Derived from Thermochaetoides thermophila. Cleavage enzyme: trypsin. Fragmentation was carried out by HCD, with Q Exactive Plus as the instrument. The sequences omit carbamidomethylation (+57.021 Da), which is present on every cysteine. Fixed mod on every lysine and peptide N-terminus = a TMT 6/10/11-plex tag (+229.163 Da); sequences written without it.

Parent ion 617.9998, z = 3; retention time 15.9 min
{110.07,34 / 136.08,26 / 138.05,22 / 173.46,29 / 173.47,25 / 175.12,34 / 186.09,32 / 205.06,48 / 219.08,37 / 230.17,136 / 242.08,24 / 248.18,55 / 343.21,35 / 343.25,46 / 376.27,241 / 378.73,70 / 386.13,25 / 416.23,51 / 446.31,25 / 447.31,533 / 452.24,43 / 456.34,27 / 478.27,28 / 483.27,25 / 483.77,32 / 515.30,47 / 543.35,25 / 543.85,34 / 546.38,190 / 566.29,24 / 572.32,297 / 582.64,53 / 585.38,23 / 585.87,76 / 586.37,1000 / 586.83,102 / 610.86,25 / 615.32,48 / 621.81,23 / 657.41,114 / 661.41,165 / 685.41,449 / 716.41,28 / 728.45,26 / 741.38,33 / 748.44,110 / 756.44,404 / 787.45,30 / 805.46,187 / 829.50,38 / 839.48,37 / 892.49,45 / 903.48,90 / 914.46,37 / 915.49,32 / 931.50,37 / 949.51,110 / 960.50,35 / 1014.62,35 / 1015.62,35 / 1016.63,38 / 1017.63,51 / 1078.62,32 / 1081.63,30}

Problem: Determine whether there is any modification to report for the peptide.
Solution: Yes. Mods: oxidation on M7.

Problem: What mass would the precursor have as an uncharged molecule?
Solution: A neutral mass of 1850.978 Da follows from (m/z − 1.00728) × 3.

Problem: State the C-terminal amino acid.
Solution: K, lysine.

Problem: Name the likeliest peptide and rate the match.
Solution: ADVGIAM[+15.9949]GSGSDVAK
Posterior probability: 0.99
Other contenders: none close

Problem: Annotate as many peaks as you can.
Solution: 447.31 = y2; 685.41 = b5; 756.44 = b6; 572.32 = b4; 376.27 = y1; 546.38 = y3; 805.46 = y6; 661.41 = y4; 230.17 = whole tag; 657.41 = a5; 748.44 = y5; 949.51 = y8; 903.48 = b7; 416.23 = b2; 205.06 = internal M[+15.9949]G; 515.30 = b3; 892.49 = y7; 219.08 = internal AM[+15.9949]; 839.48 = b7-CH4SO; 931.50 = y8-H2O; 960.50 = b8; 787.45 = y6-H2O; 728.45 = a6

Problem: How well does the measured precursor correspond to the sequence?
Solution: From the calculated m/z, 618.0011, an error of -2.0 ppm follows.